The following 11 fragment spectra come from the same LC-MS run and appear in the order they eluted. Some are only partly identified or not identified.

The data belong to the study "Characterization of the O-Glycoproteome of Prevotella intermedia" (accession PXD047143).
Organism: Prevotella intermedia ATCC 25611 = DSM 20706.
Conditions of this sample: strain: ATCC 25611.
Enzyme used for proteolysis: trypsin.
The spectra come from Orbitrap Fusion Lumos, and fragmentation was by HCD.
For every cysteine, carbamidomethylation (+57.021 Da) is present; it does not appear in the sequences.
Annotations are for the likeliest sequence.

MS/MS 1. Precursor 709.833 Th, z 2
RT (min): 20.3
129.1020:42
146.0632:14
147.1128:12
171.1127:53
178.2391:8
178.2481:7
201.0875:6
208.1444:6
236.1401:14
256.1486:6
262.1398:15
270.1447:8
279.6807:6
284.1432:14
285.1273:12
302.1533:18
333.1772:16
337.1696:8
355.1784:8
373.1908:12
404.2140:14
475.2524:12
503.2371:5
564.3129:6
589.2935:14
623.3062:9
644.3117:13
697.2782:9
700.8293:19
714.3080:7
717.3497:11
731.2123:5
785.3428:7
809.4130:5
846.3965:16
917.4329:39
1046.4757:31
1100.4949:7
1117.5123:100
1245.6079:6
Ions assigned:
147.1128  y1
262.1398  y2
333.1772  y3
404.2140  y4
475.2524  y5
589.2935  y6
717.3497  y7
846.3965  y8
917.4329  y9
1046.4757  y10
1117.5123  y11
1245.6079  y12
623.3062  y12++
302.1533  b2
373.1908  b3
129.1020  y1-H2O
1100.4949  y11-NH3
284.1432  b2-H2O
285.1273  b2-NH3
355.1784  b3-H2O
146.0632  a1
700.8293  precursor-H2O++
201.0875  int(AE)
Assignment: [Acetyl]-MKAEAEQNAAADK
Certainty: 0.85
PTMs: acetylation on the N-terminus
Bonds covered: 12 of 12
Protein match: Chaperone protein DnaK (dnaK, A0A2G8I9B2)
Observed mass: 1417.651 Da

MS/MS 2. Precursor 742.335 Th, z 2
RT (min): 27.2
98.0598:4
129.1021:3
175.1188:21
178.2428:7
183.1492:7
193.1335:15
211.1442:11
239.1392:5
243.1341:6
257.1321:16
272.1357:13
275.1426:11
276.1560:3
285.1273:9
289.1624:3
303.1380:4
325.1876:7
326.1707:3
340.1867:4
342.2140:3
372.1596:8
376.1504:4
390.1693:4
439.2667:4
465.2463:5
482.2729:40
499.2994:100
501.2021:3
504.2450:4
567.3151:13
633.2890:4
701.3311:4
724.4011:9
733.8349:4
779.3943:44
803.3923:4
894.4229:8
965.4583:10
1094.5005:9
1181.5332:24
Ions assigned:
276.1560  y2
567.3151  y4
779.3943  y6
894.4229  y7
965.4583  y8
1094.5005  y9
1181.5332  y10
303.1380  b2
390.1693  b3
129.1021  y1-H2O
239.1392  b2-CH4SO
285.1273  b2-H2O
326.1707  b3-CH4SO
372.1596  b3-H2O
501.2021  b4-H2O
275.1426  a2
376.1504  int(PDY)
504.2450  int(PDYK)
633.2890  int(PDYKE)
Assignment: [Acetyl]-M[Oxidation]LSEADPDYKEK
Certainty: 0.85
PTMs: acetylation on the N-terminus and oxidation on M1
Bonds covered: 7 of 11
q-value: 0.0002
Observed mass: 1482.655 Da

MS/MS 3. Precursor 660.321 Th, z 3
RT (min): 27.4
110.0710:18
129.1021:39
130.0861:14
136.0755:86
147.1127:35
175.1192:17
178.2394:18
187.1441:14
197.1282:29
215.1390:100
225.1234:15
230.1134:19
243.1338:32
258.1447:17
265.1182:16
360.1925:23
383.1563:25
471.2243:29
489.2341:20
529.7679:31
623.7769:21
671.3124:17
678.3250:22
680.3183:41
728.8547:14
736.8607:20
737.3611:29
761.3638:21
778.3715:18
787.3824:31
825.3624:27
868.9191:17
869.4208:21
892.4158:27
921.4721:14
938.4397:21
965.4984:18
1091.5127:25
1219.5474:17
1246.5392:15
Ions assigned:
147.1127  y1
892.4158  y7
1246.5392  y10
623.7769  y10++
680.3183  y11++
736.8607  y12++
787.3824  y13++
868.9191  y14++
243.1338  b2
129.1021  y1-H2O
130.0861  y1-NH3
258.1447  y2-H2O
671.3124  y11-H2O++
778.3715  y13-H2O++
225.1234  b2-H2O
489.2341  b4-H2O
215.1390  a2
230.1134  int(QT)
265.1182  int(YT)
110.0710  Imm-H
136.0755  Imm-Y
737.3611  y12++ M+1
869.4208  y14++ M+1
Assignment: ELYTIISNH[Oxidation]SHQTYEK
Certainty: 0.35
Observed mass: 1977.941 Da

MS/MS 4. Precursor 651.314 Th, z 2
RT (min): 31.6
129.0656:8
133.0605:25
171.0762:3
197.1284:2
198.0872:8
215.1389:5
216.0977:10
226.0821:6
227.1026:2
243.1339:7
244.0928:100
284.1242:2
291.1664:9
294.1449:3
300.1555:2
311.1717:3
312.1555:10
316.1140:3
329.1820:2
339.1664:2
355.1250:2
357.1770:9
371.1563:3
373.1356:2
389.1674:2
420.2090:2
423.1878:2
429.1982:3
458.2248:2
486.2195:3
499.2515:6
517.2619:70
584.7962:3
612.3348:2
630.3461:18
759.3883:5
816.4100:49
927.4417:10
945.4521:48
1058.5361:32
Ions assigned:
291.1664  y3
420.2090  y4
517.2619  y5
630.3461  y6
759.3883  y7
816.4100  y8
945.4521  y9
1058.5361  y10
244.0928  b2
357.1770  b3
486.2195  b4
499.2515  y5-H2O
612.3348  y6-H2O
927.4417  y9-H2O
584.7962  y11-H2O++
226.0821  b2-H2O
339.1664  b3-H2O
216.0977  a2
329.1820  a3
458.2248  a4
215.1389  int(IE-CO)
227.1026  int(PE)
243.1339  int(IE)
284.1242  int(PEG)
300.1555  int(IEG)
316.1140  int(EGE)
371.1563  int(PEGS)
429.1982  int(IEGE)
Assignment: N[Deamidated]QIEGELPEGSK
Certainty: 0.75
Other candidates: NQ[Deamidated]IEGELPEGSK, 0.25
Protein match: Orotate phosphoribosyltransferase (pyrE, A0A2G9IHA2)
Observed mass: 1300.613 Da

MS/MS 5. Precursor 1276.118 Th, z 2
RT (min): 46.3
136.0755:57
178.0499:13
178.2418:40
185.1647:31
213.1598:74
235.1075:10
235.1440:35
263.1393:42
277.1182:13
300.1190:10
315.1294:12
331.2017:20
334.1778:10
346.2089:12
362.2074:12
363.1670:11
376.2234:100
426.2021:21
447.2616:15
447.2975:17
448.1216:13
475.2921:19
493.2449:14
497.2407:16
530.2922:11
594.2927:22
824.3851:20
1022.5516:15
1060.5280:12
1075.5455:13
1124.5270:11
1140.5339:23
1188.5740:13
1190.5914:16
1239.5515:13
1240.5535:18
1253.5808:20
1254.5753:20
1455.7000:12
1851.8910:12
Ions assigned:
346.2089  y3
493.2449  y4
594.2927  y5
824.3851  y7
213.1598  b2
376.2234  b3
475.2921  b4
530.2922  y5-CH4SO
185.1647  a2
447.2975  a4
235.1075  int(YA)
235.1440  int(VY-CO)
263.1393  int(VY)
315.1294  int(AQD)
334.1778  int(VYA)
362.2074  int(VYV)
363.1670  int(YAQ)
426.2021  int(YVY)
497.2407  int(YVYA)
136.0755  Imm-Y
Assignment: LVYVYAQDFTVNGGSLSE[Methyl]TM[Oxidation]AQK
Certainty: 0.30
Other candidates: LVYVYAQD[Methyl]FTVNGGSLSETM[Oxidation]AQK, 0.05
Observed mass: 2550.221 Da

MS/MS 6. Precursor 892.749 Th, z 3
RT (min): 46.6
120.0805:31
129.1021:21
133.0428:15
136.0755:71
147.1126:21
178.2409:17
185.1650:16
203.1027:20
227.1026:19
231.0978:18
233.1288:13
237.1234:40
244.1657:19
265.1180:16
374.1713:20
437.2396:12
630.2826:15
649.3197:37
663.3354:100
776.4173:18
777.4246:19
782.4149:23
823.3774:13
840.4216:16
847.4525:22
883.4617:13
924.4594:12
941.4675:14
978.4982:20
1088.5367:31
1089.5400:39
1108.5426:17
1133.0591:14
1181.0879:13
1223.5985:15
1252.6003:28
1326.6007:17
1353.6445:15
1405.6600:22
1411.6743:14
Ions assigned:
147.1126  y1
437.2396  y3
663.3354  y5
776.4173  y6
847.4525  y7
978.4982  y8
231.0978  b2
630.2826  b5
840.4216  b7
941.4675  b8
1088.5367  b9
129.1021  y1-H2O
203.1027  a2
227.1026  int(PE)
237.1234  int(YT-CO)
265.1180  int(YT)
374.1713  int(PEF)
120.0805  Imm-F
133.0428  Imm-C(cam)
136.0755  Imm-Y
1089.5400  b9 M+1
Assignment: TEENRPLTFYTGCEMALPEFE[Methyl]K
Certainty: 0.85
PTMs: methylation on E21
Bonds covered: 11 of 21
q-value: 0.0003
Observed mass: 2675.225 Da

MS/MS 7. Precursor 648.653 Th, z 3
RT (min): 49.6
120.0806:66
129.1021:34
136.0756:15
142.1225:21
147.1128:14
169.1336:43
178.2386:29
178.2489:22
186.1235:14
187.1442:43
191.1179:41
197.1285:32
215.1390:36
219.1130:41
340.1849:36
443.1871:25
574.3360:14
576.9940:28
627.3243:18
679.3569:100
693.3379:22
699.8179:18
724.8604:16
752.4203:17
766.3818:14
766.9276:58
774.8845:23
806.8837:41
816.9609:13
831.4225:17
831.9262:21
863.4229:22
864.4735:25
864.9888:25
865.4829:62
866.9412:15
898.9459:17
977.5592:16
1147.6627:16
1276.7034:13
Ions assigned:
147.1128  y1
699.8179  y13++
806.8837  y15++
863.4229  y16++
898.9459  y17++
219.1130  b2
129.1021  y1-H2O
774.8845  y15-CH4SO++
831.4225  y16-CH4SO++
866.9412  y17-CH4SO++
191.1179  a2
627.3243  precursor-CH4SO+++
340.1849  int(ELP)
120.0806  Imm-F
831.9262  y16-CH4SO++ M+1
Assignment: FAITIGDELPSGVLQM[Oxidation]AK with a calcium ion in place of two protons (+37.947 Da) (unlocalised)
Certainty: 0.40
Observed mass: 1942.937 Da

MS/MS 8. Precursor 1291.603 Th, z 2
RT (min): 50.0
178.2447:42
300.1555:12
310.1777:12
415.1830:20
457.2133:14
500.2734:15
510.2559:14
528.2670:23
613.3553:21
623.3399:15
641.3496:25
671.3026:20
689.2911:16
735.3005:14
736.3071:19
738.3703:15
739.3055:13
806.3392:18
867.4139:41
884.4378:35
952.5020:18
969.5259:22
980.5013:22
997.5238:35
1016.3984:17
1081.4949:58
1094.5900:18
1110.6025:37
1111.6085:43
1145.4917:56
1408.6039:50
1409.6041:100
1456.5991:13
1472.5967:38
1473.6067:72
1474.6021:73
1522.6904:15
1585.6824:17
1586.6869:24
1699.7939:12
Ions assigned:
310.1777  y2
457.2133  y3
735.3005  y5
806.3392  y6
1145.4917  y9
1472.5967  y12
1585.6824  y13
300.1555  b2
415.1830  b3
528.2670  b4
641.3496  b5
884.4378  b7
997.5238  b8
1110.6025  b9
671.3026  y5-CH4SO
1081.4949  y9-CH4SO
1408.6039  y12-CH4SO
510.2559  b4-H2O
623.3399  b5-H2O
738.3703  b6-NH3
867.4139  b7-NH3
980.5013  b8-NH3
500.2734  a4
613.3553  a5
969.5259  a8
689.2911  int(PNQAYD)
1111.6085  b9 M+1
1586.6869  y13 M+1
Assignment: [Acetyl]-KEDLLNEIIPDDPNQAYDM[Oxidation]YK
Certainty: 0.55
Other candidates: K[Acetyl]EDLLNEIIPDDPNQAYDM[Oxidation]YK, 0.30
Observed mass: 2581.191 Da

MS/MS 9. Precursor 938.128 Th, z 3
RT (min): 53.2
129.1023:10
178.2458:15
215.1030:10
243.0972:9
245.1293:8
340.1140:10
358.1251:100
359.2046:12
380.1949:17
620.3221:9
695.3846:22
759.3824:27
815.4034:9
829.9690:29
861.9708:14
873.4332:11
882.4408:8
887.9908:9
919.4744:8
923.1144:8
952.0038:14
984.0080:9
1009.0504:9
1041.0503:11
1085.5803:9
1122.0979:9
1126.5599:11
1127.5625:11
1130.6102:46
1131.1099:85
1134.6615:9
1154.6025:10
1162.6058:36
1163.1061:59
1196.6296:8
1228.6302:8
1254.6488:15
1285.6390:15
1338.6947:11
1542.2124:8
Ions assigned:
359.2046  y3
759.3824  y7
380.1949  y7++
873.4332  y8
1085.5803  y10
861.9708  y16++
919.4744  y17++
984.0080  y18++
1162.6058  y21++
1285.6390  y23++
243.0972  b2
358.1251  b3
695.3846  y7-CH4SO
1134.6615  y11-CH4SO
829.9690  y16-CH4SO++
952.0038  y18-CH4SO++
1130.6102  y21-CH4SO++
340.1140  b3-H2O
215.1030  a2
245.1293  int(PF)
1131.1099  y21-CH4SO++ M+1
1163.1061  y21++ M+1
Assignment: [Acetyl]-AEDMPFLEDGRPVDLVLNPM[Oxidation]GVPSR
Certainty: 0.35
Observed mass: 2811.362 Da

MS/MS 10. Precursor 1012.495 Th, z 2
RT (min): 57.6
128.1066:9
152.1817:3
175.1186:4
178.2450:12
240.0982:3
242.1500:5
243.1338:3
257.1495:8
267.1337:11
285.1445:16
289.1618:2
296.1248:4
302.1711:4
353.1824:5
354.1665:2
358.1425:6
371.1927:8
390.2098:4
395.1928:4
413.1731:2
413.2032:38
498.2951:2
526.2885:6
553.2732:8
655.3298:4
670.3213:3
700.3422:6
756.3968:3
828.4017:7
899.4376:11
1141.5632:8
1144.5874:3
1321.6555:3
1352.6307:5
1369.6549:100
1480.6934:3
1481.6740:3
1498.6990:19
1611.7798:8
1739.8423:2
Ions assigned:
175.1186  y1
289.1618  y2
390.2098  y3
553.2732  y4
700.3422  y5
828.4017  y6
899.4376  y7
1141.5632  y9
1369.6549  y11
1498.6990  y12
1611.7798  y13
1739.8423  y14
285.1445  b2
413.2032  b3
526.2885  b4
655.3298  b5
1352.6307  y11-NH3
1480.6934  y12-H2O
1481.6740  y12-NH3
267.1337  b2-H2O
395.1928  b3-H2O
128.1066  a1
257.1495  a2
498.2951  a4
242.1500  int(QL)
243.1338  int(LE)
353.1824  int(EQL-H2O)
358.1425  int(EPM)
371.1927  int(EQL)
670.3213  int(PMEIAQ)
Assignment: [Acetyl]-LEQLEPMEIAQFYTNR
Certainty: 0.85
PTMs: acetylation on the N-terminus
Bonds covered: 12 of 15
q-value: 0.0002
Protein match: Cysteine--tRNA ligase (cysS, A0A2D3LIE1)
Observed mass: 2022.975 Da

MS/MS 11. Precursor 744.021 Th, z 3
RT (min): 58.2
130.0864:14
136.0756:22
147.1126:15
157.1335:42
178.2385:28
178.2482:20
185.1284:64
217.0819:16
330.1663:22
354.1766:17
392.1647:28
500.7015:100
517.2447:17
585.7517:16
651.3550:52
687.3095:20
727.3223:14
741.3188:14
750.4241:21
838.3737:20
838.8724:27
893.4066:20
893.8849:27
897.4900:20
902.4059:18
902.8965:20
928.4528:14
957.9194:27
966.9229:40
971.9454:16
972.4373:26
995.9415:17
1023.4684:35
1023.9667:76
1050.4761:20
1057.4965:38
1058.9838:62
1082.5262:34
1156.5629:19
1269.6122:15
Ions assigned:
147.1126  y1
651.3550  y5
750.4241  y6
897.4900  y7
838.3737  y13++
902.4059  y14++
966.9229  y15++
1023.4684  y16++
1058.9838  y17++
185.1284  b2
130.0864  y1-NH3
893.8849  y14-NH3++
957.9194  y15-H2O++
1050.4761  y17-NH3++
157.1335  a2
392.1647  int(PMY)
136.0756  Imm-Y
838.8724  y13++ M+1
1023.9667  y16++ M+1
Assignment: IALEQYEDVAYFVPMYLK and a calcium ion in place of two protons (+37.947 Da), position not fixed by the fragments
Certainty: 0.90
Observed mass: 2229.041 Da